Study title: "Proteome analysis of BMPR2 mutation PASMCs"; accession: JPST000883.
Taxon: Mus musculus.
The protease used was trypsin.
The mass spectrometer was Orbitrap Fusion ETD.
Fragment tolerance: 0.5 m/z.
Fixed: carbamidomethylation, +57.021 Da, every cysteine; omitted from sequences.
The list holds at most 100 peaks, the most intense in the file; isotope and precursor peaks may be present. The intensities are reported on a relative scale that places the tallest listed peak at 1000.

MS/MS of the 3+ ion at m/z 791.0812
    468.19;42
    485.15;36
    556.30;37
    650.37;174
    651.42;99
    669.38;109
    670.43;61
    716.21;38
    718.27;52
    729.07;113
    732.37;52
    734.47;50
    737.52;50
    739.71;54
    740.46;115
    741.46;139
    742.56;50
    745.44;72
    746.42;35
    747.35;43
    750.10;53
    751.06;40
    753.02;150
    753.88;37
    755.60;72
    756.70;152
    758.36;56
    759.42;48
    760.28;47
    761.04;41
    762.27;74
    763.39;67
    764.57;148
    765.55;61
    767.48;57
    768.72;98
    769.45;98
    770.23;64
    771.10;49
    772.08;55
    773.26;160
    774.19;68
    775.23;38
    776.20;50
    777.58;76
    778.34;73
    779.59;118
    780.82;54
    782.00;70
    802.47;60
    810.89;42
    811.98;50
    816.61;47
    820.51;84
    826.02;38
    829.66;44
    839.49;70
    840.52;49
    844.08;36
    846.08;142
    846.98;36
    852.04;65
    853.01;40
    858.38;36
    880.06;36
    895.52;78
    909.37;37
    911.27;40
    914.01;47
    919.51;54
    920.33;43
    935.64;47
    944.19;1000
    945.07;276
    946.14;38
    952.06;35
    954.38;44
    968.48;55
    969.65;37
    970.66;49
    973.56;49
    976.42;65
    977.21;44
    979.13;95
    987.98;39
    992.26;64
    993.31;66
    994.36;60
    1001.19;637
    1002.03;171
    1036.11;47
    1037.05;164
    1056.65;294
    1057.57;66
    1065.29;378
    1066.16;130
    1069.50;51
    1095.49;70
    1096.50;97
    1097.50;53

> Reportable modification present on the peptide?
No reportable modification.

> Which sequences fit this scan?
{"NKQNPVYAPLYFPEELHRR": 0.99}

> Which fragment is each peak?
944.19 y15++ | 1001.19 y16++ | 1065.29 y17++ | 764.57 y12++ | 846.08 y13++ | 729.07 y11++ | 839.49 y6 | 485.15 b4

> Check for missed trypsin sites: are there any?
Missed cleavages: 2; C-terminal to K2 and R18.

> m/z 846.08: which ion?
The ion at m/z 846.08 is y13++, corresponding to the last 13 residues (YAPLYFPEELHRR), charge 2+.